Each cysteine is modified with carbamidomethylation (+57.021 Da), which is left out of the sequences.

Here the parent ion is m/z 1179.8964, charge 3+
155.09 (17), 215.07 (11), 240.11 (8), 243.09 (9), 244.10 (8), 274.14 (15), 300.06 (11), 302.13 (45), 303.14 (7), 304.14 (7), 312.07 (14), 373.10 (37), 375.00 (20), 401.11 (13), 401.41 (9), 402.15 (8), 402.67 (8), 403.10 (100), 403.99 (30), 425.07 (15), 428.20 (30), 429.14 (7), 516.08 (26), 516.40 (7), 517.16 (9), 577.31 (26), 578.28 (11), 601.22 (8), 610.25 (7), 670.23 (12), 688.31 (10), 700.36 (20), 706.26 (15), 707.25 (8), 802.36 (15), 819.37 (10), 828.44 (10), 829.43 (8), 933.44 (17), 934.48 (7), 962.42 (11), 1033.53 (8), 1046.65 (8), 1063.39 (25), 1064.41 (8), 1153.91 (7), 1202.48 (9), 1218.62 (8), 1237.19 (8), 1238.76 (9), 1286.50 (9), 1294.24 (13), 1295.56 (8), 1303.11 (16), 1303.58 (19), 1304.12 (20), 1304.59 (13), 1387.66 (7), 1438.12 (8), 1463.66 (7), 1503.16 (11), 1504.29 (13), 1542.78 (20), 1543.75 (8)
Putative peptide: CVCLPGFVPSDKPNYCTPLNTALNLEKDSDL
Confidence: strong, 90%
Mods: only the fixed ones; Formula: C153H241N39O51S3; Explained intensity: 35%; Neutral mass: 3536.667 Da; Termini: one end was not made by the enzyme
Matched peaks:
403.10  b3-NH3
403.99  b3-NH3 isotope
577.31  y5
1542.78  y14
933.44  y8 or b8
1303.11  b23++ or y23++
706.26  y6
802.36  y7-NH3
1294.24  b23-H2O++ or y23-H2O++
1503.16  y27++
578.28  y5 isotope
819.37  y7
688.31  y6-H2O
1218.62  y11
707.25  y6 isotope
1046.65  y9
1153.91  y20++

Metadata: Protein cleavage by trypsin. Fragmentation = HCD. Fragments were measured at unit resolution, so match them within 0.5 m/z.